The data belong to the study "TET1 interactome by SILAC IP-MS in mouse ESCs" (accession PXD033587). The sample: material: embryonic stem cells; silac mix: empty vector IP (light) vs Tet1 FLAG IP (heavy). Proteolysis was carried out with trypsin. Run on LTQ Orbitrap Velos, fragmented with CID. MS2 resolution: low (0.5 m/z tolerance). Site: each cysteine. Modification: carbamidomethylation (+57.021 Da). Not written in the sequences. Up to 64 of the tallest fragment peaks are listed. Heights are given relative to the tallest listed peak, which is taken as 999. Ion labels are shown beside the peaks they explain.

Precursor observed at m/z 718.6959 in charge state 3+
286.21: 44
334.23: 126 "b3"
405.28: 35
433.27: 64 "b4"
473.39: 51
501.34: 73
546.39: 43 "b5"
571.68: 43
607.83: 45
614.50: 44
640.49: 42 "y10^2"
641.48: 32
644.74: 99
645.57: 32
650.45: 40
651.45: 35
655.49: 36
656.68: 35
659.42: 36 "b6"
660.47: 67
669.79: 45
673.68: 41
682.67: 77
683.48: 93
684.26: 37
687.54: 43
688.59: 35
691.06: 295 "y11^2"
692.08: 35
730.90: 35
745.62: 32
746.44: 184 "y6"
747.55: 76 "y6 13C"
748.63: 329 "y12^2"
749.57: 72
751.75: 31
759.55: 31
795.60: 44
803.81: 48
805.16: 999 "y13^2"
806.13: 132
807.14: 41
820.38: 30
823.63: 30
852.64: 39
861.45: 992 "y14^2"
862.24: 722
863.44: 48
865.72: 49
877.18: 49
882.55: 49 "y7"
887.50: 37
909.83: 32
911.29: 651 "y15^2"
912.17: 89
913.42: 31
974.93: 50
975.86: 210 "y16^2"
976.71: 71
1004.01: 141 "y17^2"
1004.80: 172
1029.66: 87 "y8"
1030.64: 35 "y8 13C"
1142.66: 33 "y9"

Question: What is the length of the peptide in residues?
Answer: It contains 18 residues.

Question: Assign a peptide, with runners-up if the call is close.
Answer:
  FGEVLIDTHLFK[Label:13C(6)15N(2)]PCCSSK[Label:13C(6)15N(2)] (high)

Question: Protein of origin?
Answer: SIN3-HDAC complex-associated factor (Sinhcaf, Q8C8M1), residues 182 to 199.

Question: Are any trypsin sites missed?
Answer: Count: 0.

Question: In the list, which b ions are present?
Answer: b3, b4, b5 and b6.